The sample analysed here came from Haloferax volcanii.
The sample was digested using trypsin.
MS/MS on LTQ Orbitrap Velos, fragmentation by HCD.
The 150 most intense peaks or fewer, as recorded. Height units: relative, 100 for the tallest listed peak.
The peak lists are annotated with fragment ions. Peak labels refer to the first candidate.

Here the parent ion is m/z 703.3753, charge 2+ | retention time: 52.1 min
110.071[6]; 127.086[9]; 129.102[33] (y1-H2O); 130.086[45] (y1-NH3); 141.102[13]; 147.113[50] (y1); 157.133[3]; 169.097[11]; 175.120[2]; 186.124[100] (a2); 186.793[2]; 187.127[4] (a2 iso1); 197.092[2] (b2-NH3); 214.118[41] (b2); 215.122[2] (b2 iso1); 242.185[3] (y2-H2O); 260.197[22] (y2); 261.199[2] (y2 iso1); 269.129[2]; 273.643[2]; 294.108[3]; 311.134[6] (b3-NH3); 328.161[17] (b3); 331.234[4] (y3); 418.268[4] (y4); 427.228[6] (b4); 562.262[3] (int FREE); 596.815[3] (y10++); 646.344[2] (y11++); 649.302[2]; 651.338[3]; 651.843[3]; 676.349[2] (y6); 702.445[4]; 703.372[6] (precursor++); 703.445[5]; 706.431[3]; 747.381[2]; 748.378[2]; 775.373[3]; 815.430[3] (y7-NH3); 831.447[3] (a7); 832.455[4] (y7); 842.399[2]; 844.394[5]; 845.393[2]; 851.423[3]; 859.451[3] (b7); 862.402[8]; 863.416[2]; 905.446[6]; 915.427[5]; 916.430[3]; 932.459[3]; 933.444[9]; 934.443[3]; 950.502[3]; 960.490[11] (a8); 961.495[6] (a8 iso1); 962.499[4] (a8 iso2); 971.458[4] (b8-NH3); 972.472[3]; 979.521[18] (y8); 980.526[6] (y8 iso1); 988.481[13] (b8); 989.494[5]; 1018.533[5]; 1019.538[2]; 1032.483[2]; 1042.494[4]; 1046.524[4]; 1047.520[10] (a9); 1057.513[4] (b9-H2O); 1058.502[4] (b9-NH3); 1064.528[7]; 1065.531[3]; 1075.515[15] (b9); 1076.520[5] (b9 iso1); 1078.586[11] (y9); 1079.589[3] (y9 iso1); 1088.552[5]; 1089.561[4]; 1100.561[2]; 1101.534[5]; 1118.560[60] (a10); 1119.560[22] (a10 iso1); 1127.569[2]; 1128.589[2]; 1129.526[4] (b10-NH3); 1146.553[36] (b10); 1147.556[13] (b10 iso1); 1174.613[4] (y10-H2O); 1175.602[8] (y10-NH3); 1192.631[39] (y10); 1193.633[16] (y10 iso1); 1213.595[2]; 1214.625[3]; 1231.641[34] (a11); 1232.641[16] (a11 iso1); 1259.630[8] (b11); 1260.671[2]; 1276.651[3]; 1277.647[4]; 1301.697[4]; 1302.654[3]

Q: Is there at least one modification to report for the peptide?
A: No modification to report.

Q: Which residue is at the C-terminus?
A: Residue: lysine (K).

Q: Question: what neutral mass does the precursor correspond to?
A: (m/z − 1.00728) × 2 = 1404.736 Da.

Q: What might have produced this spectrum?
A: NVNVFREESALK
Reliability: 99%

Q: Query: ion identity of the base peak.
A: The ion at m/z 186.124 is a2, corresponding to the first 2 residues (NV), charge 1+, minus CO.

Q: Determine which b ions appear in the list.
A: b2, b3, b4, b7, b8, b9, b10 and b11.

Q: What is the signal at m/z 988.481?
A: What appears at m/z 988.481 is b8, namely the first 8 residues (NVNVFREE), charge 1+.